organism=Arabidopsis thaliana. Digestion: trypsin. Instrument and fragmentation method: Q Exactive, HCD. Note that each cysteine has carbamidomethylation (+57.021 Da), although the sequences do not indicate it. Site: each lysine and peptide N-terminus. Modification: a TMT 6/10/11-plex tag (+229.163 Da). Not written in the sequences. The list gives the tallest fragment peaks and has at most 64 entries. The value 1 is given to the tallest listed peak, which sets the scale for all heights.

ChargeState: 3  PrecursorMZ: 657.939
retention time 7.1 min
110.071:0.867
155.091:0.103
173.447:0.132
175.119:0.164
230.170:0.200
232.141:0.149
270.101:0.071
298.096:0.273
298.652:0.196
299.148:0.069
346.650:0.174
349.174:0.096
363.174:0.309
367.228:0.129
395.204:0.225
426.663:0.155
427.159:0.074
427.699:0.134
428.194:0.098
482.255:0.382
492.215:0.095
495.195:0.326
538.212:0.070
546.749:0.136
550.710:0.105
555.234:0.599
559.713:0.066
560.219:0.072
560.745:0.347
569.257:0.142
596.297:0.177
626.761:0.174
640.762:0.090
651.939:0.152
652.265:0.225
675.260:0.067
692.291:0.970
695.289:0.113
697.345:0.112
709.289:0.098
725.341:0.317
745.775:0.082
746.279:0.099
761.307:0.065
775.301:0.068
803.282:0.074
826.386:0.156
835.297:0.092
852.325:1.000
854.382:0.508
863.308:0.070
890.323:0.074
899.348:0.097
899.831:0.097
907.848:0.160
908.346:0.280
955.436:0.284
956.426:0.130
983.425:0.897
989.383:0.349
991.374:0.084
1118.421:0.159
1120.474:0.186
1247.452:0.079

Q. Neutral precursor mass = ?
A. From (m/z − 1.00728) × 3 we get 1970.795 Da.

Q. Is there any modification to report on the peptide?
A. None.

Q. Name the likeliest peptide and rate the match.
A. HDNEEEHCHCYGR
Estimated probability: 99%

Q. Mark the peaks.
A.
ion	m/z
y1	175.119
y2	232.141
y3	395.204
y4	555.234
y5	692.291
y5(2+)	346.650
y6	852.325
y6(2+)	426.663
y7	989.383
y7(2+)	495.195
y8	1118.421
y8(2+)	559.713
y9	1247.452
y11(2+)	745.775
y12(2+)	803.282
b1	367.228
b2	482.255
b3	596.297
b3(2+)	298.652
b4	725.341
b4(2+)	363.174
b5	854.382
b5(2+)	427.699
b6	983.425
b6(2+)	492.215
b7	1120.474
b7(2+)	560.745
b8(2+)	640.762
b9(2+)	709.289
b12(2+)	899.348
y4-NH3	538.212
y5-NH3	675.260
y6-NH3	835.297
y8-H2O(2+)	550.710
a4	697.345
a5	826.386
a6	955.436
p-H2O(3+)	651.939
p-NH3(3+)	652.265
internal HC-CO	270.101
internal HC	298.096
imm. H	110.071
tag ion	230.170
y8(2+) 13C	560.219
y11(2+) 13C	746.279

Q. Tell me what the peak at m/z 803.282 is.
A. Peak m/z 803.282 -> y12(2+): the last 12 residues (DNEEEHCHCYGR), charge 2+.